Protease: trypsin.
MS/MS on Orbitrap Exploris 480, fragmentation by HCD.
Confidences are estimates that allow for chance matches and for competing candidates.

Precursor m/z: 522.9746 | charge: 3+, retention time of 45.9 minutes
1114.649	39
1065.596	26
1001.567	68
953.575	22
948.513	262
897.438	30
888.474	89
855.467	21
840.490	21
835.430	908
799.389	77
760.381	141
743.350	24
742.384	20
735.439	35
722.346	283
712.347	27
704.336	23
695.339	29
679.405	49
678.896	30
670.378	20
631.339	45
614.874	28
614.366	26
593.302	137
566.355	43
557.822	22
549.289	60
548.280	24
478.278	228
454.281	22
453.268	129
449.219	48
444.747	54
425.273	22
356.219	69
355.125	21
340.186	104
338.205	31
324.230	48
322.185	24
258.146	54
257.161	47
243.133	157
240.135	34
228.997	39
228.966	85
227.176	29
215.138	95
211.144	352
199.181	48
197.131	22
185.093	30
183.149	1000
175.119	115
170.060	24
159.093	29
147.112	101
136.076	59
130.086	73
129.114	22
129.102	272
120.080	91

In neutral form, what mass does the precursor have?
A neutral mass of 1565.902 Da follows from (m/z − 1.00728) × 3.

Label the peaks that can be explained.
129.102,y1-H2O
130.086,y1-NH3
147.112,y1
183.149,a2
211.144,b2
257.161,y2-H2O
258.146,y2-NH3
338.205,int(LEI-H2O)
340.186,b3
356.219,int(LEI)
425.273,a4
444.747,y7(2+)
453.268,b4
557.822,y9(2+)
566.355,b5
614.366,y10(2+)
631.339,y5
670.378,y11-NH3(2+)
678.896,y11(2+)
735.439,y12(2+)
742.384,y6-H2O
743.350,y6-NH3
760.381,y6
888.474,y7
1001.567,y8
1114.649,y9

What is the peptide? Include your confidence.
  PLEILLKEENLQK: almost certain, 99%

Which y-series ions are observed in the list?
y1, y5, y6, y7, y8, y9, y10, y11 and y12.

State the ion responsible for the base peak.
That's a2 at m/z 183.149, in other words the first 2 residues (PL), charge 1+, minus CO.

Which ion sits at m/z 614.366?
The peak at m/z 614.366 is assigned to y10(2+), which represents the last 10 residues (ILLKEENLQK), charge 2+.